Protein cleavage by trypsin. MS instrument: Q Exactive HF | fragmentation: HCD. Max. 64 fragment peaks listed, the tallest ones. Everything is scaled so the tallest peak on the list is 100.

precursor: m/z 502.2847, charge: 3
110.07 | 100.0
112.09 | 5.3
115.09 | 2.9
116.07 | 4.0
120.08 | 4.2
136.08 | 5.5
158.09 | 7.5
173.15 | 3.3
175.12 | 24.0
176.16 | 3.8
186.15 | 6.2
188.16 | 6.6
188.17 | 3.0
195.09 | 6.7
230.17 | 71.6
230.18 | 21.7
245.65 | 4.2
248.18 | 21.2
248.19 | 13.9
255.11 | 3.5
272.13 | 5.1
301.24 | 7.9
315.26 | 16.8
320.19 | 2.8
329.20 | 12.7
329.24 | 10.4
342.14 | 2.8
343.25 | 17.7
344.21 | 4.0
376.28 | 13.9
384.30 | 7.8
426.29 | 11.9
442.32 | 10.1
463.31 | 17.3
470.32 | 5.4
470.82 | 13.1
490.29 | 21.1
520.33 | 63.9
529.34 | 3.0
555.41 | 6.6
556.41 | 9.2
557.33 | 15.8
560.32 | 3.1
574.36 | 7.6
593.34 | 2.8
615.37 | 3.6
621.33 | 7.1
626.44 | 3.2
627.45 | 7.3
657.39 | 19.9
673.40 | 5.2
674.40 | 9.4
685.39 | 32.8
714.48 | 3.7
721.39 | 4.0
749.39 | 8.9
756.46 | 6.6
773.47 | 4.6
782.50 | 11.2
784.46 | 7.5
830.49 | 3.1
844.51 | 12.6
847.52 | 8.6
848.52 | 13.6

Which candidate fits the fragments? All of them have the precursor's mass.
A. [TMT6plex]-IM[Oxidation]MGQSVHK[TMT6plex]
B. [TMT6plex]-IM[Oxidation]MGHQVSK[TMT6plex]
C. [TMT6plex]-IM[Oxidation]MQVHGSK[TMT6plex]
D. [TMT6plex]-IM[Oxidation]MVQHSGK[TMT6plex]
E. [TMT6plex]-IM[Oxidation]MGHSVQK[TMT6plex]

Which one? C, [TMT6plex]-IM[Oxidation]MQVHGSK[TMT6plex].

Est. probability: 99%
Identified fragments:
mz,ion
110.07,imm H
230.17,whole tag
315.26,a1
320.19,y4-H2O++
329.20,y4++
343.25,b1
376.28,y1
426.29,b2-CH4SO
463.31,y2
490.29,b2
520.33,y3
557.33,b3-CH4SO
593.34,a3
621.33,b3
657.39,y4
685.39,b4-CH4SO
721.39,a4
749.39,b4
756.46,y5
784.46,b5-CH4SO